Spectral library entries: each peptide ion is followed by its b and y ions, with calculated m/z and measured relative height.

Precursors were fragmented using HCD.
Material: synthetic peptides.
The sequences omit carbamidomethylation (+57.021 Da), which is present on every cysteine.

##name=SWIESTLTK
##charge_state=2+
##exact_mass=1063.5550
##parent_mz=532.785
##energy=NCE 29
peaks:
147.113 = 2 "y1"
248.160 = 5 "y2"
274.119 = 69 "b2"
361.245 = 2 "y3"
387.203 = 4 "b3"
396.229 = 3 "y7++"
462.292 = 3 "y4"
489.269 = 2 "y8++"
549.324 = 13 "y5"
678.367 = 44 "y6"
791.451 = 100 "y7"
//

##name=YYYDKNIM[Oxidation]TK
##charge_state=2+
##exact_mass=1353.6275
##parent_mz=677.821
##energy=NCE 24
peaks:
147.113 = 10 "y1"
248.160 = 23 "y2"
327.134 = 55 "b2"
395.196 = 13 "y3"
490.197 = 8 "b3"
514.758 = 78 "y8++"
554.244 = 7 "b8++"
596.289 = 47 "y9++"
605.224 = 12 "b4"
622.323 = 23 "y5"
750.418 = 27 "y6"
865.445 = 37 "y7"
960.446 = 11 "b7"
1028.508 = 100 "y8"
1107.482 = 15 "b8"
1191.571 = 9 "y9"
1208.529 = 8 "b9"
//

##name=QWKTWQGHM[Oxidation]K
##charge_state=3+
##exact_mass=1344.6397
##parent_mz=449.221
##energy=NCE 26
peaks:
147.113 = 41 "y1"
294.148 = 41 "y2"
365.687 = 6 "b5++"
431.207 = 24 "y3"
452.211 = 16 "y7++"
488.229 = 100 "y4"
516.258 = 35 "y8++"
600.274 = 33 "b9++"
609.298 = 29 "y9++"
616.287 = 27 "y5"
730.367 = 8 "b5"
903.414 = 8 "y7"
//

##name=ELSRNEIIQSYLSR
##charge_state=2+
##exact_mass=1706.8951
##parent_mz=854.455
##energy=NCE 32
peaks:
175.119 = 50 "y1"
789.934 = 100 "y13++"
866.473 = 100 "y7"
979.557 = 50 "y8"
//

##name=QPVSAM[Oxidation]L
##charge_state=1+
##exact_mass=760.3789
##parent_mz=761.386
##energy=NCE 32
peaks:
226.119 = 16 "b2"
279.137 = 100 "y2"
325.187 = 77 "b3"
350.174 = 27 "y3"
437.206 = 22 "y4"
483.256 = 10 "b5"
630.292 = 20 "b6"
633.328 = 14 "y6"
//

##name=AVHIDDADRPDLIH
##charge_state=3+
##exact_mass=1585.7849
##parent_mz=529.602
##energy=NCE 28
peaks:
156.077 = 100 "y1"
171.113 = 8 "b2"
269.161 = 6 "y2"
308.172 = 35 "b3"
375.716 = 8 "y6++"
382.245 = 4 "y3"
421.256 = 6 "b4"
468.749 = 22 "y8++"
497.241 = 2 "b9++"
526.262 = 10 "y9++"
536.283 = 2 "b5"
583.775 = 31 "y10++"
594.325 = 4 "y5"
603.281 = 16 "b11++"
640.318 = 59 "y11++"
651.310 = 6 "b6"
659.823 = 27 "b12++"
708.847 = 43 "y12++"
716.365 = 22 "b13++"
1166.544 = 2 "y10"
//

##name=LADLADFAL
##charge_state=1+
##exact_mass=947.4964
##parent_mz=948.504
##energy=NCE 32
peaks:
185.128 = 13 "b2"
203.139 = 3 "y2"
300.155 = 100 "b3"
350.207 = 2 "y3"
413.239 = 14 "b4"
484.277 = 11 "b5"
599.304 = 14 "b6"
746.372 = 7 "b7"
817.409 = 2 "b8"
//

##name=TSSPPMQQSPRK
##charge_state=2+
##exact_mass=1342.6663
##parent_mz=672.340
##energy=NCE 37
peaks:
189.087 = 2 "b2"
400.267 = 2 "y3"
437.732 = 2 "y7++"
486.258 = 23 "y8++"
487.299 = 8 "y4"
534.785 = 100 "y9++"
578.301 = 3 "y10++"
615.357 = 8 "y5"
743.416 = 14 "y6"
874.456 = 12 "y7"
971.509 = 65 "y8"
1068.562 = 23 "y9"
1155.594 = 6 "y10"
//

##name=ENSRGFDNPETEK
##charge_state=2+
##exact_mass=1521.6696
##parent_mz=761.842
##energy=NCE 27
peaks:
147.113 = 20 "y1"
276.155 = 20 "y2"
377.203 = 40 "y3"
603.298 = 40 "y5"
697.321 = 40 "y12++"
717.341 = 80 "y6"
806.343 = 100 "b7"
920.386 = 60 "b8"
1146.481 = 40 "b10"
1376.571 = 20 "b12"
//

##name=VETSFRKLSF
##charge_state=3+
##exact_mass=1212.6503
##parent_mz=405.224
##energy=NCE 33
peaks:
166.086 = 100 "y1"
229.118 = 18 "b2"
253.118 = 51 "y2"
399.237 = 7 "y6++"
442.753 = 19 "y7++"
493.277 = 49 "y8++"
494.297 = 9 "y4"
557.798 = 23 "y9++"
650.398 = 20 "y5"
797.467 = 28 "y6"
884.499 = 50 "y7"
985.547 = 10 "y8"
//

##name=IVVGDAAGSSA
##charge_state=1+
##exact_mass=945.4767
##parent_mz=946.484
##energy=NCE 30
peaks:
213.160 = 100 "b2"
312.228 = 19 "b3"
392.178 = 28 "y5"
463.215 = 30 "y6"
484.277 = 39 "b5"
555.314 = 59 "b6"
626.351 = 54 "b7"
635.263 = 22 "y8"
683.372 = 22 "b8"
734.332 = 36 "y9"
//

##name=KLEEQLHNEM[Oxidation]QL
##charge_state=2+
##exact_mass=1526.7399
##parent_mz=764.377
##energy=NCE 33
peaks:
132.102 = 9 "y1"
242.186 = 28 "b2"
260.160 = 28 "y2"
371.229 = 21 "b3"
407.196 = 26 "y3"
439.740 = 25 "b7++"
496.762 = 42 "b8++"
561.283 = 100 "b9++"
628.330 = 9 "b5"
634.801 = 72 "b10++"
650.281 = 8 "y5"
698.830 = 43 "b11++"
741.414 = 40 "b6"
787.340 = 42 "y6"
878.473 = 60 "b7"
900.424 = 11 "y7"
992.516 = 21 "b8"
1028.483 = 6 "y8"
1121.559 = 21 "b9"
1157.526 = 9 "y9"
1268.594 = 17 "b10"
1286.568 = 11 "y10"
1399.652 = 8 "y11"
//

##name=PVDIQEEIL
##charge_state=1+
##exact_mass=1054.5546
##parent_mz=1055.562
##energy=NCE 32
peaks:
197.128 = 13 "b2"
245.186 = 2 "y2"
312.155 = 100 "b3"
425.239 = 36 "b4"
553.298 = 27 "b5"
631.330 = 2 "y5"
682.341 = 27 "b6"
811.383 = 43 "b7"
924.467 = 9 "b8"
//

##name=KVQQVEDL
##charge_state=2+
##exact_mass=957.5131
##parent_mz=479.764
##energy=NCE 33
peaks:
132.102 = 100 "y1"
228.171 = 9 "b2"
242.648 = 5 "b4++"
247.129 = 89 "y2"
356.229 = 38 "b3"
376.171 = 4 "y3"
484.288 = 38 "b4"
583.356 = 40 "b5"
712.399 = 26 "b6"
827.426 = 62 "b7"
//